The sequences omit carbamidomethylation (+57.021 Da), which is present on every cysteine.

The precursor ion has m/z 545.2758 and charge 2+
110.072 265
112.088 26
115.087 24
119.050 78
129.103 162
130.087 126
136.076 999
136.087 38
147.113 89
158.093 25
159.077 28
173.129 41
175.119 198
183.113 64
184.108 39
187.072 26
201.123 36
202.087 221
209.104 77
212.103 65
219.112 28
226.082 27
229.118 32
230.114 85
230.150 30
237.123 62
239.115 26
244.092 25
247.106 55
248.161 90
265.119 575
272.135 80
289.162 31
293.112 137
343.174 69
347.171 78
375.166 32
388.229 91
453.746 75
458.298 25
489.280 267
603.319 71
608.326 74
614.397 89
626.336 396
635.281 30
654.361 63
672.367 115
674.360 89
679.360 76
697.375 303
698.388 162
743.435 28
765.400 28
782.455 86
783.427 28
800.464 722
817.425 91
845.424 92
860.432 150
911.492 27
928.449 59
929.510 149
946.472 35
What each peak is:
175.119 → y1 +R
289.162 → y2 +N
388.229 → y3 +V
489.280 → y4 +T
626.336 → y5 +H
697.375 → y6 +A
860.432 → y7 +Y
230.114 → b3 +AGT
158.093 → y1-17
272.135 → y2-17
608.326 → y5-18
679.360 → y6-18
212.103 → b3-18
375.166 → b4-18
159.077 → internal-GT
173.129 → internal-TV-28
183.113 → internal-TV-18
201.123 → internal-TV
209.104 → internal-AH
237.123 → internal-TY-28
239.115 → internal-HT
247.106 → internal-TY-18
265.119 → internal-TY
110.072 → immonium H
112.088 → immonium R-17
136.076 → immonium Y
Assignment: AGTYAHTVNR (confidence 0.99)
Elemental formula: C46H72N16O15 | Calculated monoisotopic mass: 1088.5363 Da | Share of listed intensity explained: 55% | Backbone bonds with an ion: 7 of 9 | Neutral mass: 1088.537 Da

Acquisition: The sample comes from Homo sapiens. Frag. method: HCD.